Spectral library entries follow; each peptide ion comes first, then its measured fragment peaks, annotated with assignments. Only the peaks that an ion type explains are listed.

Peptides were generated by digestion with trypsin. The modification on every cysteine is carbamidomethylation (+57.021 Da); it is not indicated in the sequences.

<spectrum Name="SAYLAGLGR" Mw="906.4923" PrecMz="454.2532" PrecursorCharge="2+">
<Mz>86.097 131.081 136.076 143.118 157.134 158.092 159.076 171.113 175.119 185.128 215.114 228.133 232.140 249.159 277.154 322.139 402.245 473.282 586.366 749.432</Mz>
<rel_int>94 20 100 5 6 2 15 5 12 2 2 1 3 38 17 15 21 46 23 9</rel_int>
<label>"imm(L/I)" "a2" "imm(Y)" "internal-GL-CO" "internal-LA-CO" "y1-NH3" "b2" "internal-GL" "y1" "internal-LA" "y2-NH3" "internal-GLG" "y2" "internal-YL-CO" "internal-YL" "b3" "y4" "y5" "y6" "y7"</label>
</spectrum>
Conf.: 99%

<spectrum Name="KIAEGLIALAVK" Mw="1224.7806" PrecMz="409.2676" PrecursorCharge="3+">
<Mz>86.097 129.102 130.086 143.118 147.113 157.133 171.113 185.128 214.191 228.171 246.181 256.165 258.108 284.196 298.211 307.714 317.218 355.233 369.248 371.191 430.302 471.292 481.280 499.286 501.339 549.354 584.375 594.360 612.371 614.426 725.455 796.491</Mz>
<rel_int>100 18 5 4 15 18 2 19 2 2 10 13 2 2 2 2 13 4 2 7 14 3 3 13 39 2 8 3 27 13 5 2</rel_int>
<label>"imm(L/I)" "y1-H2O" "y1-NH3" "internal-GL-CO" "y1" "internal-IA-CO" "internal-GL" "internal-IA" "a2" "y2-H2O" "y2" "internal-ALA" "internal-AEG" "internal-GLI" "internal-LIA" "y6²⁺" "y3" "internal-GLIA" "internal-IALA" "internal-IAEG" "y4" "a5" "b5-H2O" "b5" "y5" "y11²⁺" "a6" "b6-H2O" "b6" "y6" "b7" "b8"</label>
</spectrum>
Conf.: 99%